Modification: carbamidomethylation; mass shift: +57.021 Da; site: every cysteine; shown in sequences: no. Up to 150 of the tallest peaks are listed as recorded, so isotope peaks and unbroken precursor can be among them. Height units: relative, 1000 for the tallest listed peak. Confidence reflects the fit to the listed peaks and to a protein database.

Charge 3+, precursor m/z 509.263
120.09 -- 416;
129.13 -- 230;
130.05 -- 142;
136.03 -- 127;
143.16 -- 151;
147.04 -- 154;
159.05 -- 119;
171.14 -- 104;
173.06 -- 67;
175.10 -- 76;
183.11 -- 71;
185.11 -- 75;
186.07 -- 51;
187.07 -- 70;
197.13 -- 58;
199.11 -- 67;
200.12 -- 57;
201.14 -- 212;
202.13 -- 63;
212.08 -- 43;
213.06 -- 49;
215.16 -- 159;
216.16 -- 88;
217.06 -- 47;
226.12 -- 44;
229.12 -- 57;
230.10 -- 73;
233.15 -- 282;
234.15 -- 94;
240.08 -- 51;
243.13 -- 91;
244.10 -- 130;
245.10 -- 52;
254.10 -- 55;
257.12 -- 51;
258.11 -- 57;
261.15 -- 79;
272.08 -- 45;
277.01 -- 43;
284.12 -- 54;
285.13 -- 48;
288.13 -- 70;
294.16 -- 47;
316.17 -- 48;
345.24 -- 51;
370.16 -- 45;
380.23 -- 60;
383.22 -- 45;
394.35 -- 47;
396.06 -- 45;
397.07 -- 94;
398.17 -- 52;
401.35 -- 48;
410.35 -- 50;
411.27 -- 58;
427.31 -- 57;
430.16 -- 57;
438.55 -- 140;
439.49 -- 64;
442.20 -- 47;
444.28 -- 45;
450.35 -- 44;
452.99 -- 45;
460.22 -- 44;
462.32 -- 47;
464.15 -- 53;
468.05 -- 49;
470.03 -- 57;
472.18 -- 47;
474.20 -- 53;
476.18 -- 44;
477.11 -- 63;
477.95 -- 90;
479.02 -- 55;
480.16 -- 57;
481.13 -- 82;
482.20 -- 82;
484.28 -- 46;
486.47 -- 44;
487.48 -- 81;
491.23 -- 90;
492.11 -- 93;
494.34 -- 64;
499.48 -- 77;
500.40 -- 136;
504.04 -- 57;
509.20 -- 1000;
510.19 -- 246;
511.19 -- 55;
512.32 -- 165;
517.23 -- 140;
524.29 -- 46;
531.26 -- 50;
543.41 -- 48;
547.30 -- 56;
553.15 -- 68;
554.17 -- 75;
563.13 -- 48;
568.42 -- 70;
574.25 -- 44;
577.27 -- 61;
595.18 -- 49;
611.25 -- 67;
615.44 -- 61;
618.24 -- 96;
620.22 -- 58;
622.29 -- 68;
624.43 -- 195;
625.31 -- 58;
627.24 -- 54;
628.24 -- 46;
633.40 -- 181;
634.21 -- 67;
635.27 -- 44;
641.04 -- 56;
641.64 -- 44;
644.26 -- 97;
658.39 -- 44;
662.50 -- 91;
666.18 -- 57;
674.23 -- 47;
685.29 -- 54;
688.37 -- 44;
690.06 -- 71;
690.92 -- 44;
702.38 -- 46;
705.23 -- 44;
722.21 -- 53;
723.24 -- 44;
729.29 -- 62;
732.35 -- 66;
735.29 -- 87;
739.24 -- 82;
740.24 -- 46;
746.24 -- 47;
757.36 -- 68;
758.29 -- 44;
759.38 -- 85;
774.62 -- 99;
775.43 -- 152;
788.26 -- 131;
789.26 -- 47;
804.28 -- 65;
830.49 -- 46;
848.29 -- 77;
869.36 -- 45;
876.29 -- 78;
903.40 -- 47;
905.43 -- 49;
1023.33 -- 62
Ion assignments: 147.04 y1 | 397.07 y3 | 611.25 y5 | 739.24 y6 | 370.16 y6²⁺ | 876.29 y7 | 438.55 y7²⁺ | 633.40 y10²⁺ | 261.15 b2 | 394.35 b6²⁺ | 129.13 y1-H2O | 233.15 a2 | 512.32 y4 or y8²⁺ | 120.09 Imm-F | 136.03 Imm-Y | 740.24 y6 13C
Sequence: FIEIFHQVDYSK - very high, 99%
Modifications: none | Monoisotopic mass: 1524.7613 Da | Intensity explained: 18% | Bond coverage: 6 of 11 | Observed mass: 1524.767 Da

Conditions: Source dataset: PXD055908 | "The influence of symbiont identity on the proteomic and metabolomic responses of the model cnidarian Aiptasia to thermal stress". Sample organism: Exaiptasia diaphana. Recorded for this sample: material: host tissue fraction (symbionts removed). The digesting enzyme was trypsin. Instrument = Orbitrap Fusion Lumos; fragmentation = HCD. The fragment scans are low resolution (about ±0.5 m/z).